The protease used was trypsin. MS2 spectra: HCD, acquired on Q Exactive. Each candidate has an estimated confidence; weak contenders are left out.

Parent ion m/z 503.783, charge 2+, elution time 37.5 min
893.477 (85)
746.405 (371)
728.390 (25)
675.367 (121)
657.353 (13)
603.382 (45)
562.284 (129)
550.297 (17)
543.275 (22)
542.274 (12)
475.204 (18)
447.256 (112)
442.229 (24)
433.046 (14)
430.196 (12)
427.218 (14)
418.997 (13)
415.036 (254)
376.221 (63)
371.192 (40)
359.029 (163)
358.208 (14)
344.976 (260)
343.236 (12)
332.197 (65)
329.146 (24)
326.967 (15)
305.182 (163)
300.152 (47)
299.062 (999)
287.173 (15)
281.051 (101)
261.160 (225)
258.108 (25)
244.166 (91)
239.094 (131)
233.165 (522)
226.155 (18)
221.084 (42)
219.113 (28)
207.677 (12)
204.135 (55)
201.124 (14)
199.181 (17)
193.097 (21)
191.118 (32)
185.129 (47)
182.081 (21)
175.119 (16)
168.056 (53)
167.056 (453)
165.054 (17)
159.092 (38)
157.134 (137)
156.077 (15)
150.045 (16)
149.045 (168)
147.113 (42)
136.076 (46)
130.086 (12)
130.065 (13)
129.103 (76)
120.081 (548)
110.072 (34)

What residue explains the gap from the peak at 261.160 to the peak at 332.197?
That is a gap of 71.037, so it matches alanine (A) (residue mass 71.037).

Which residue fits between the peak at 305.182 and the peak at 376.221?
The observed gap, 71.039, agrees with the residue mass of alanine (A), 71.037.

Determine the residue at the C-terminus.
Lysine, K.

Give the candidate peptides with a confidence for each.
1. LFALDAATGK [very strong]

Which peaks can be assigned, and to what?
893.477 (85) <y9>
746.405 (371) <y8>
728.390 (25) <y8-H2O>
675.367 (121) <y7>
657.353 (13) <y7-H2O>
603.382 (45) <?>
562.284 (129) <y6>
550.297 (17) <?>
543.275 (22) <?>
542.274 (12) <?>
475.204 (18) <?>
447.256 (112) <y5>
442.229 (24) <?>
433.046 (14) <?>
430.196 (12) <?>
427.218 (14) <?>
418.997 (13) <?>
415.036 (254) <?>
376.221 (63) <y4>
371.192 (40) <int(ALDA)>
359.029 (163) <?>
358.208 (14) <y4-H2O>
344.976 (260) <?>
343.236 (12) <?>
332.197 (65) <b3>
329.146 (24) <?>
326.967 (15) <?>
305.182 (163) <y3>
300.152 (47) <?>
299.062 (999) <?>
287.173 (15) <y3-H2O>
281.051 (101) <?>
261.160 (225) <b2>
258.108 (25) <int(DAA)>
244.166 (91) <?>
239.094 (131) <?>
233.165 (522) <a2>
226.155 (18) <?>
221.084 (42) <?>
219.113 (28) <int(FA)>
207.677 (12) <?>
204.135 (55) <y2>
201.124 (14) <?>
199.181 (17) <?>
193.097 (21) <?>
191.118 (32) <int(FA-CO)>
185.129 (47) <int(AL)>
182.081 (21) <?>
175.119 (16) <?>
168.056 (53) <?>
167.056 (453) <?>
165.054 (17) <?>
159.092 (38) <?>
157.134 (137) <int(AL-CO)>
156.077 (15) <?>
150.045 (16) <?>
149.045 (168) <?>
147.113 (42) <y1>
136.076 (46) <?>
130.086 (12) <y1-NH3>
130.065 (13) <?>
129.103 (76) <y1-H2O>
120.081 (548) <imm. F>
110.072 (34) <?>

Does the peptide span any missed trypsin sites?
Count: 0.

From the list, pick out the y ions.
y1, y2, y3, y4, y5, y6, y7, y8 and y9.